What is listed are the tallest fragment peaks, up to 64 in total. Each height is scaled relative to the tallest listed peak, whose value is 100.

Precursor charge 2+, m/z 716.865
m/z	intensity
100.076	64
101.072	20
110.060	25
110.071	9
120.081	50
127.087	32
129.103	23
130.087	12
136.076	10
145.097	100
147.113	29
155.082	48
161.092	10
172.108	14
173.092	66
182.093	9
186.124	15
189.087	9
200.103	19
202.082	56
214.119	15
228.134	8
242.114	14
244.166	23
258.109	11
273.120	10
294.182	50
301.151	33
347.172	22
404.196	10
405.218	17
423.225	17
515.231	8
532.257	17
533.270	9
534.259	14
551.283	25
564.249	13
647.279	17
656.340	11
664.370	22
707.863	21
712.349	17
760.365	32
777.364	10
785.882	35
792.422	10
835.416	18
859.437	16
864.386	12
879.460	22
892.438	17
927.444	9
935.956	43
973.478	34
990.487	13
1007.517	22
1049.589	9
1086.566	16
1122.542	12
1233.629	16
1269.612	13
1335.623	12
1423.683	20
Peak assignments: y1 = 147.11, y2 = 244.17, y3 = 404.20, y4 = 532.26, y5 = 647.28, y6 = 760.37, y7 = 859.44, y8 = 973.48, y9 = 1086.57, y10 = 1233.63, b2 = 200.10, b3 = 347.17, y1-H2O = 129.10, y1-NH3 = 130.09, y4-NH3 = 515.23, b2-H2O = 182.09, b6-NH3 = 656.34, a1 = 101.07, a2 = 172.11, precursor-H2O++ = 707.86, Imm-F = 120.08
Putative IDs:
* QAFLNVLDQC(+57.02)PK (prob. 99%)
Elemental formula: C63H101N17O19S; Matched intensity: 30%; Bond coverage: 10 of 11

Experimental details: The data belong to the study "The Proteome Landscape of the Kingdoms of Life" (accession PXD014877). Recorded for this sample: organism: Gallus gallus; fraction: high-pH fraction 7. Protease used: trypsin. The mass spectrometer used was Q Exactive, with HCD as the fragmentation method.